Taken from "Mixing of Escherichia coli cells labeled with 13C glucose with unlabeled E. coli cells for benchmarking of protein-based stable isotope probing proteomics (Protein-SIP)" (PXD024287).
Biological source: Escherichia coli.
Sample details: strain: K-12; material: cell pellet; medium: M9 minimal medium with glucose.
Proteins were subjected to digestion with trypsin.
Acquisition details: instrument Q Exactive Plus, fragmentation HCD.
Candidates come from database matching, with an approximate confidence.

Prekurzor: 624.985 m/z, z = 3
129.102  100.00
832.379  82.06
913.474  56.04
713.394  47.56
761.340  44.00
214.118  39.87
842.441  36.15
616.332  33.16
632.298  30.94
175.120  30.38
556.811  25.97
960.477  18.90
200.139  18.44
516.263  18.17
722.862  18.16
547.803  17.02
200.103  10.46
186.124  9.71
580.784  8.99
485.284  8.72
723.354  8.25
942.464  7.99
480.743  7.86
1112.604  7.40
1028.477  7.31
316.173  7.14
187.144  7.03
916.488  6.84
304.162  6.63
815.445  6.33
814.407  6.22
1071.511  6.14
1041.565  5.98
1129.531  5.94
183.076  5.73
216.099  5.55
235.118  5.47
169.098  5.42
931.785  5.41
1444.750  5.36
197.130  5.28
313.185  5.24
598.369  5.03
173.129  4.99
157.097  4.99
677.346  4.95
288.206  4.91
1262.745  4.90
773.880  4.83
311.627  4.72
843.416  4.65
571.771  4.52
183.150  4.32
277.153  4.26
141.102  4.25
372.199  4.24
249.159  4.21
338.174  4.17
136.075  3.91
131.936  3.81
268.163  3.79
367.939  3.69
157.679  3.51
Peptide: RSQILDEAKAEAEQER (99%)
PTMs: none
Theoretical neutral mass: 1871.9337 Da
Bond coverage: 11 of 15
Protein: ATP synthase subunit b (atpF, P0ABA2)
Stretches of unproven order: R1-Q3, A12-Q14
Fragment matches:
mz,ion
175.120,y1
200.139,int AK
216.099,int SQ
304.162,y2
372.199,b3
480.743,y8(2+)
485.284,b4
516.263,y9(2+)
547.803,b10-H2O(2+)
556.811,b10(2+)
571.771,y10-H2O(2+)
580.784,y10(2+)
598.369,b5
632.298,y5
713.394,b6
761.340,y6
832.379,y7
842.441,b7
913.474,b8
942.464,y8-H2O
960.477,y8
1041.565,b9
1112.604,b10